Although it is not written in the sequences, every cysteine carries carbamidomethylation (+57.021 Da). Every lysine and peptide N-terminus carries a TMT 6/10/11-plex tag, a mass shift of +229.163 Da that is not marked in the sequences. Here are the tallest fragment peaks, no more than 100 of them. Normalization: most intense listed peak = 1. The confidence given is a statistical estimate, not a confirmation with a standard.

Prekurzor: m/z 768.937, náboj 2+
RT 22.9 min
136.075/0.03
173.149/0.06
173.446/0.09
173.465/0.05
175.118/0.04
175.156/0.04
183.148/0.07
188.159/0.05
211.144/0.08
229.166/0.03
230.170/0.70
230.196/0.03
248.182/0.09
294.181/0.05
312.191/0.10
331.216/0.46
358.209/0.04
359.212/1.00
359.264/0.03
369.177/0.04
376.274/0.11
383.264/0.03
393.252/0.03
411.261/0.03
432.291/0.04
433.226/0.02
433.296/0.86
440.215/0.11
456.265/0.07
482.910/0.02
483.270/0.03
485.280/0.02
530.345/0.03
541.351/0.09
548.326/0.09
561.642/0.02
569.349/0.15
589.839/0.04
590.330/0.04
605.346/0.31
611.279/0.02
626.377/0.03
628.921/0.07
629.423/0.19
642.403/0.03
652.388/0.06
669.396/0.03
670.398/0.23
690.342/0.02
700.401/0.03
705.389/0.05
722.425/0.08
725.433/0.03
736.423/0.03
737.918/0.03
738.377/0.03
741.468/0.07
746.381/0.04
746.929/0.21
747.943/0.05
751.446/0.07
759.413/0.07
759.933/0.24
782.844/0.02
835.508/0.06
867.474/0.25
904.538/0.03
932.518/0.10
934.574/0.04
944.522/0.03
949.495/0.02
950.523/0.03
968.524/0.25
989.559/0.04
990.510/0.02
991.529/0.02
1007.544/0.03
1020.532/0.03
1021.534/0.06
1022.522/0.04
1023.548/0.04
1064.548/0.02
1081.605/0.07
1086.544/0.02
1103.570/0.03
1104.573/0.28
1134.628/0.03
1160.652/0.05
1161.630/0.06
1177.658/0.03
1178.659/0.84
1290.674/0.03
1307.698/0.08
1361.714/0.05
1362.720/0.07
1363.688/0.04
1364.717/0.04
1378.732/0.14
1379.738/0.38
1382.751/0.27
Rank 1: EPLTVYGDGK
ID confidence: 0.99
Other contenders: none
Explained intensity: 65%
Bond coverage: 8 of 9
Order not fixed by the main ion series: V5-Y6
Fragment assignments:
- 136.075: imm Y
- 183.148: int(PL-CO)
- 211.144: int(PL)
- 230.170: tag ion
- 294.181: int(PLT-H2O)
- 312.191: int(PLT)
- 331.216: a_1
- 359.212: b_1
- 376.274: y_1
- 411.261: int(PLTV)
- 433.296: y_2
- 456.265: b_2
- 541.351: a_3
- 548.326: y_3
- 569.349: b_3
- 589.839: y_9(2+)
- 605.346: y_4
- 642.403: a_4
- 652.388: b_4-H2O
- 670.398: b_4
- 751.446: b_5-H2O
- 759.933: p-H2O(2+)
- 867.474: y_6
- 904.538: a_6
- 932.518: b_6
- 950.523: y_7-H2O
- 968.524: y_7
- 989.559: b_7
- 1081.605: y_8
- 1104.573: b_8
- 1160.652: y_9-H2O
- 1161.630: y_9-NH3
- 1178.659: y_9

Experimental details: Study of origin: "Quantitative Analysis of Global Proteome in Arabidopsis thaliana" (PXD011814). Sampled organism(s): Arabidopsis thaliana. Experimental condition: material: seedling. Cleavage enzyme: trypsin. Instrument used: Q Exactive. Fragmentation used: HCD.